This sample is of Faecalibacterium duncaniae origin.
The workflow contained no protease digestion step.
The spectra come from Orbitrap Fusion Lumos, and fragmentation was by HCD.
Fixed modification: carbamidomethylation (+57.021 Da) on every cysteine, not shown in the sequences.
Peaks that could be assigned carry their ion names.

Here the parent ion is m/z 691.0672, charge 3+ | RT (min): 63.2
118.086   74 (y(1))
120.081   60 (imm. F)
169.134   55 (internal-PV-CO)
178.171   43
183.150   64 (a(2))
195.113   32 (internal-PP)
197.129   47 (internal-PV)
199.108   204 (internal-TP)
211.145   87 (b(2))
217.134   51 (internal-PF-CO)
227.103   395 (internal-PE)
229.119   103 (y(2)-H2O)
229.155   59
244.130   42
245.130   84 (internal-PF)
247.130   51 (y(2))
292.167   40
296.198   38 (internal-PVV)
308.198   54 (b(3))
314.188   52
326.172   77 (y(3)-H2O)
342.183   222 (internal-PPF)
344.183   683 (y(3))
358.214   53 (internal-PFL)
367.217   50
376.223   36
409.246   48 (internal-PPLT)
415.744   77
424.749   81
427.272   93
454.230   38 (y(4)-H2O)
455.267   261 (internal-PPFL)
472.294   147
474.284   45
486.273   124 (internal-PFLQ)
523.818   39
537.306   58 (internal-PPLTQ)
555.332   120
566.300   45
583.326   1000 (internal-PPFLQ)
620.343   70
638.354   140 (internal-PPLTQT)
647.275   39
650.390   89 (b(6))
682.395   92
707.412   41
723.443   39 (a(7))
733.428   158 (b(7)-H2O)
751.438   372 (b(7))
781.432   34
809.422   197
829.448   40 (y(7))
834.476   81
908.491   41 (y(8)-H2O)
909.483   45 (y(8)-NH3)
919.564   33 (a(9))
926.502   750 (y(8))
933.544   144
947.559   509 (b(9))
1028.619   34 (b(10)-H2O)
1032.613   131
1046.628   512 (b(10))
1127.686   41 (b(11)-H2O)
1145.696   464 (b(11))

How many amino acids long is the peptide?
Residues: 19.

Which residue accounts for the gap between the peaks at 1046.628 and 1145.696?
The gap amounts to 99.068; the matching residue is valine (V) at residue mass 99.068.

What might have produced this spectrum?
IPPLTQTPVVVPPFLQPEV
Confidence: 99%

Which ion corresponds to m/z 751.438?
The ion b(7) accounts for m/z 751.438: the first 7 residues (IPPLTQT), charge 1+.

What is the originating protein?
Beta-casein (CSN2, P02666, Bos taurus), residues 89 to 107.

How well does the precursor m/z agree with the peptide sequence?
Calculated m/z 691.0661 implies an error of +1.6 ppm.

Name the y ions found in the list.
y1, y2, y3, y7 and y8.